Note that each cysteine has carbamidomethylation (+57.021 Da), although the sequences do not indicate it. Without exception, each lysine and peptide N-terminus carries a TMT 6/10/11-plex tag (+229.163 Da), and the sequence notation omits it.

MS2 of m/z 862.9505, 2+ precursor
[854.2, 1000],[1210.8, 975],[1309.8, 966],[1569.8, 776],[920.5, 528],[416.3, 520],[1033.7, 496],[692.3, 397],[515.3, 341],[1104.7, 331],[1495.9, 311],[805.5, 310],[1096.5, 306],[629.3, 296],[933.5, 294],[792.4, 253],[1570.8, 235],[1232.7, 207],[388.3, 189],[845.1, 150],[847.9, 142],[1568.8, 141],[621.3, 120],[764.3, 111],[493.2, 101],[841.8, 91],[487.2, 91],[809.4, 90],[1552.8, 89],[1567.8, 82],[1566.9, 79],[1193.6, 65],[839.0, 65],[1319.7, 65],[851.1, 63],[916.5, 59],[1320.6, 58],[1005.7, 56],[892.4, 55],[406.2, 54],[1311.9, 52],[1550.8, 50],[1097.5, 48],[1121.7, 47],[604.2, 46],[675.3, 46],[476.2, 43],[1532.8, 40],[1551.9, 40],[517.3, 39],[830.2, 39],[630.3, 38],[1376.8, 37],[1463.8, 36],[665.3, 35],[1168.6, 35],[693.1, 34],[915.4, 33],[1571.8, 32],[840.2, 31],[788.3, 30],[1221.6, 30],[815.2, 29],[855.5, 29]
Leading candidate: WVNYQIAQSGSSR [99%]
Formula: C73[13C]4H118N21[15N]O23
Precursor mass error: +1.1 ppm
Explained intensity: 76%
Taxon: Paratrimastix pyriformis
Neutral mass: 1723.886 Da
Order not fixed by the main ion series: none
Annotation: [(854.2, "prec-H2O^2"), (1210.8, "y11"), (1309.8, "y12"), (920.5, "b5"), (416.3, "b1"), (1033.7, "b6"), (692.3, "y7"), (515.3, "b2"), (1104.7, "b7"), (805.5, "y8"), (1096.5, "y10"), (629.3, "b3"), (933.5, "y9"), (792.4, "b4"), (1232.7, "b8"), (388.3, "a1"), (621.3, "y6"), (764.3, "a4"), (493.2, "y5"), (487.2, "a2"), (1193.6, "y11-NH3"), (1319.7, "b9"), (916.5, "y9-NH3"), (1320.6, "b9 iso1"), (892.4, "a5"), (406.2, "y4"), (1550.8, "b12"), (1097.5, "y10 iso1"), (604.2, "y6-NH3"), (675.3, "y7-NH3"), (476.2, "y5-NH3"), (1532.8, "b12-H2O"), (1551.9, "b12 iso1"), (630.3, "b3 iso1"), (1376.8, "b10"), (1463.8, "b11"), (693.1, "y7 iso1"), (915.4, "y9-H2O"), (788.3, "y8-NH3")]

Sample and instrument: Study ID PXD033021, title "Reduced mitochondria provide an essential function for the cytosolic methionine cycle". Sample: Paratrimastix pyriformis. Digest: trypsin. For these measurements the instrument was Orbitrap Fusion and fragmentation was done by CID. Fragments were measured at unit resolution, so match them within 0.5 m/z.